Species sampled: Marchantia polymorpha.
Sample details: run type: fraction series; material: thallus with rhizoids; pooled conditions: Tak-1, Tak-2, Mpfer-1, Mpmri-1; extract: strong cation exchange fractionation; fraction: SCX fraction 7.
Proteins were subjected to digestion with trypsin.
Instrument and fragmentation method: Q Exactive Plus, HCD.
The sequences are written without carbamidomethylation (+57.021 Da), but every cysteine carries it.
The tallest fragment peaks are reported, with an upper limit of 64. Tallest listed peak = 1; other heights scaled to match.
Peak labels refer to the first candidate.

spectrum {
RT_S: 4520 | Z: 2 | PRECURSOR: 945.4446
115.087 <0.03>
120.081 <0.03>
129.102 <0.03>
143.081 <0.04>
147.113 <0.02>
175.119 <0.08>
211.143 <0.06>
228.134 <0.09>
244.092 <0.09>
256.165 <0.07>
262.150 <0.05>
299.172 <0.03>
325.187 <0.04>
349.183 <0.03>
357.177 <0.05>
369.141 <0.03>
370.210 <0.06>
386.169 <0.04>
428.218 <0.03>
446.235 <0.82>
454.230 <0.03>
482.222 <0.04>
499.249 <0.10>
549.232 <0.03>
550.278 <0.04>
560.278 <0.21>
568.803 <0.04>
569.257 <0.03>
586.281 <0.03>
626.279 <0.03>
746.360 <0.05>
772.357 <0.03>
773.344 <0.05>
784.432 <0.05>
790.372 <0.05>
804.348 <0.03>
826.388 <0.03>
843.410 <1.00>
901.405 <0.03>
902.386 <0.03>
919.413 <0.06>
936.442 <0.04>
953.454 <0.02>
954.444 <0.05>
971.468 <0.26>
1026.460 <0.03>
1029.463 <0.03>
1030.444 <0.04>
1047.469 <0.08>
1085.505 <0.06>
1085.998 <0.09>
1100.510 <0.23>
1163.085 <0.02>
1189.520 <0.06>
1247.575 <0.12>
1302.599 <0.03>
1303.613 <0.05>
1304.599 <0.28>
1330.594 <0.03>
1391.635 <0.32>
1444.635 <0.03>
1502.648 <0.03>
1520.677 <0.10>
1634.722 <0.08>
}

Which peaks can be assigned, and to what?
y1 +R at 175.119; y2 +S at 262.150; y3 +S at 349.183; y4 +P at 446.235; y5 +N at 560.278; y6 +W at 746.360; y7 +P at 843.410; y8 +Q at 971.468; y9 +E at 1100.510; y10 +F at 1247.575; y11 +G at 1304.599; y12 +S at 1391.635; y13 +E at 1520.677; y14 +N at 1634.722; b2 +AA at 143.081; b3 +L at 256.165; b4 +N at 370.210; b5 +E at 499.249; b6 +S at 586.281; b8 +GF at 790.372; b9 +E at 919.413; b10 +Q at 1047.469; b12 +PW at 1330.594; b13 +N at 1444.635; y7-NH3 at 826.388; y8-H2O at 953.454; y8-NH3 at 954.444; b5-NH3 at 482.222; b6-NH3 at 569.257; b7-NH3 at 626.279; b8-H2O at 772.357; b8-NH3 at 773.344; b9-H2O at 901.405; b9-NH3 at 902.386; b10-H2O at 1029.463; b10-NH3 at 1030.444; a2 at 115.087; precursor-H2O^2 at 936.442; internal-LN at 228.134; internal-NE at 244.092; internal-ALN at 299.172; internal-LNE at 357.177; internal-NPSS at 386.169; imm(F) at 120.081

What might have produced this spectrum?
AALNESGFEQPWNPSSR (99%)

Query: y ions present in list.
y1, y2, y3, y4, y5, y6, y7, y8, y9, y10, y11, y12, y13 and y14.

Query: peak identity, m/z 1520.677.
The peak at m/z 1520.677 belongs to y13, i.e. the last 13 residues (ESGFEQPWNPSSR), charge 1+.

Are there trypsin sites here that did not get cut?
No site was missed.

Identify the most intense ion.
Assignment for m/z 843.410: y7, i.e. the last 7 residues (PWNPSSR), charge 1+.